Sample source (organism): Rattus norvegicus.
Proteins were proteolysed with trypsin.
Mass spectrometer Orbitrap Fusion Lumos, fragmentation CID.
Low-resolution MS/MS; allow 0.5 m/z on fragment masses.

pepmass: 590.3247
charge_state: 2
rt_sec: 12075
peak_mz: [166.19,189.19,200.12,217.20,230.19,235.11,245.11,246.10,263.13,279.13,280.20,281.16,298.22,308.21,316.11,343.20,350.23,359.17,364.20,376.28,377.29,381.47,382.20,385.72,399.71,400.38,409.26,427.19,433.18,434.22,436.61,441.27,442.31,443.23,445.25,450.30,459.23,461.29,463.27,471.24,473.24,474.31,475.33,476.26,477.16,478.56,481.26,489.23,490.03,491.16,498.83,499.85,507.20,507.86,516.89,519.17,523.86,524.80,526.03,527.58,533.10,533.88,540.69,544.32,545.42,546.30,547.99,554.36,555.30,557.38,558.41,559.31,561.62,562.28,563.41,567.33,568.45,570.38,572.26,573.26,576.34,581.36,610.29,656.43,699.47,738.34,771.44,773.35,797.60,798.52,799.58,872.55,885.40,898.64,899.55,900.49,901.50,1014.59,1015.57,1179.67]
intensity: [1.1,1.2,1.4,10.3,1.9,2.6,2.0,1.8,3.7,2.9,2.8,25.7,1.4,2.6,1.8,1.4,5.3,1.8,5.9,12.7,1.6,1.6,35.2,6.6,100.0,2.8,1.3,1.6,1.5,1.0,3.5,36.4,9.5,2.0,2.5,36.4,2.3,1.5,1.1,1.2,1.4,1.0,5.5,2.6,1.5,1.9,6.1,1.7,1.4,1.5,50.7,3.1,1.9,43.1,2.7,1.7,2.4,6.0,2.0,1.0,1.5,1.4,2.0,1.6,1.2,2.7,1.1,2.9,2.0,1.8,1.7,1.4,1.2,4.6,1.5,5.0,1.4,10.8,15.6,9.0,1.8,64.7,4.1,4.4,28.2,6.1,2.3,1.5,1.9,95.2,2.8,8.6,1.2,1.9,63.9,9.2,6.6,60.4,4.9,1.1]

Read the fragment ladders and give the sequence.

The precursor at m/z 590.3247 with charge 2+ has a neutral mass of 1178.635 Da.

y ladder, starting at 19.018 for water plus a proton, read from the C-terminus:
y2 281.16: +262.14 = a gap that could be D + F, or D + M(+15.99), or M + M, or V + Y
y3 382.20: +101.04 = T
y4 481.26: +99.06 = V
y5 610.29: +129.03 = E
y6 738.34: +128.05 = Q
The whole peptide (MH+) lies 441.30 above the last y ion, matching a gap that could be D + P, or L/I + V, after taking off the terminal +229.16

For the b series, read from the N-terminus and start from a proton (1.007):
b2 442.31: +441.30 = a gap that could be D + P, or L/I + V, after taking off the terminal +229.16
b3 570.38: +128.07 = Q
b4 699.47: +129.09 = E
b5 798.52: +99.05 = V
b6 899.55: +101.03 = T
b7 1014.59: +115.04 = D
From: last b ion; to: whole peptide (MH+ - H2O); difference: 147.04 = F

These singly charged ions give only part of the sequence: (441.30 Da)QEVTDF.

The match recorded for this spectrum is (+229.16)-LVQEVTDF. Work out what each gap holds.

441.30 Da is (+229.16)-LV, whose residues add up to 441.315.
Total: 1178.639 Da calculated, 1178.635 Da from the precursor.

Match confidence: confident
Fragment ions:
b5: 798.52
prec-H2O++: 581.36
b6: 899.55
b7: 1014.59
y3: 382.20
b4: 699.47
y2: 281.16
b3: 570.38
b2: 442.31
b6 isotope: 900.49
y4: 481.26
y6: 738.34
y3-H2O: 364.20
b7 isotope: 1015.57
y5: 610.29
y2-H2O: 263.13
b5 isotope: 799.58
b2 isotope: 443.23